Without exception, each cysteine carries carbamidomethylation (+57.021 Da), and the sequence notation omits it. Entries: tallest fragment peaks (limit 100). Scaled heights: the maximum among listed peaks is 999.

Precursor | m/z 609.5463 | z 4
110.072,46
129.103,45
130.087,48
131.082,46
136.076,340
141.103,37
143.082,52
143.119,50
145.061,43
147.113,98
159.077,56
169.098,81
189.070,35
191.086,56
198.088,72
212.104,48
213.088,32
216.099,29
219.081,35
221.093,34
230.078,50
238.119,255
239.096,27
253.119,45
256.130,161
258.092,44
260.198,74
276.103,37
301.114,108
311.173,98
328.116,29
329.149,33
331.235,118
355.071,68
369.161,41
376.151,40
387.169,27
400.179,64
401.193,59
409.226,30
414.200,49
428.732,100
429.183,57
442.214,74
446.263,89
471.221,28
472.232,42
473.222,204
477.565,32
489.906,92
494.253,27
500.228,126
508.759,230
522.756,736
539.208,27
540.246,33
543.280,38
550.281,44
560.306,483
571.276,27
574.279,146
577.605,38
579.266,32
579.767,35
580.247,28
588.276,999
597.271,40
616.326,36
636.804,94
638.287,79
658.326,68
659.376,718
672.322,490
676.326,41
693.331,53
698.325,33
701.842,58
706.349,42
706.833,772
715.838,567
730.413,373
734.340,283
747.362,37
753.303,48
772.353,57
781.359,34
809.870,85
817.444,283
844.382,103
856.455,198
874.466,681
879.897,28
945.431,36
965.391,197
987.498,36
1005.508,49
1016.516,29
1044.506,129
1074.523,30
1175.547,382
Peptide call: YGAHAPHPNVMPASMGSAVNDALK 0.99
Mass error: +1.6 ppm
Explained intensity: 85%
Bonds covered: 18 of 23
Protein: Homeobox protein Meis2 (MEIS2, O14770)
Species: Homo sapiens
Stretches of unproven order: Y1-G2, A3-A5, P6-H7, P8-N9
Fragment assignments:
| m/z | ion |
|---|---|
| 110.07 | imm(H) |
| 129.10 | y1-H2O |
| 130.09 | y1-NH3 |
| 131.08 | int AS-CO |
| 136.08 | imm(Y) |
| 141.10 | int AP-CO |
| 145.06 | int GS |
| 147.11 | y1 |
| 159.08 | int AS |
| 169.10 | int AP |
| 189.07 | int MG |
| 191.09 | int SM-CO |
| 198.09 | int GSA-H2O |
| 212.10 | int PN |
| 216.10 | int GSA |
| 219.08 | int SM |
| 221.09 | b2 |
| 230.08 | int ND |
| 238.12 | int PAS-H2O |
| 256.13 | int PAS |
| 258.09 | int SMG-H2O |
| 260.20 | y2 |
| 276.10 | int SMG |
| 301.11 | int NDA |
| 311.17 | int PNV |
| 329.15 | int VND |
| 331.24 | y3 |
| 387.17 | int MPAS |
| 409.23 | y8^2 |
| 414.20 | int NDAL |
| 428.73 | y9-H2O^2 |
| 442.21 | int PNVM |
| 446.26 | y4 |
| 472.23 | a5 |
| 473.22 | b9^2 |
| 477.57 | b14^3 |
| 494.25 | y10-H2O^2 |
| 500.23 | b5 |
| 522.76 | b10^2 |
| 540.25 | b16^3 |
| 543.28 | y5-NH3 |
| 560.31 | y5 |
| 579.27 | b6-H2O |
| 579.77 | b11-NH3^2 |
| 588.28 | b11^2 |
| 636.80 | b12^2 |
| 659.38 | y6 |
| 672.32 | b13^2 |
| 676.33 | int PHPNVM |
| 706.35 | a7 |
| 706.83 | b14-H2O^2 |
| 715.84 | b14^2 |
| 730.41 | y7 |
| 734.34 | b7 |
| 772.35 | b15-H2O^2 |
| 781.36 | b15^2 |
| 809.87 | b16^2 |
| 817.44 | y8 |
| 844.38 | b17-H2O^2 |
| 856.46 | y9-H2O |
| 874.47 | y9 |
| 879.90 | b18-H2O^2 |
| 945.43 | b9 |
| 987.50 | y10-H2O |
| 1005.51 | y10 |
| 1016.52 | a10 |
| 1044.51 | b10 |
| 1074.52 | y11-H2O |
| 1175.55 | b11 |

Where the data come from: Sample origin: Homo sapiens. Fragmentation | HCD.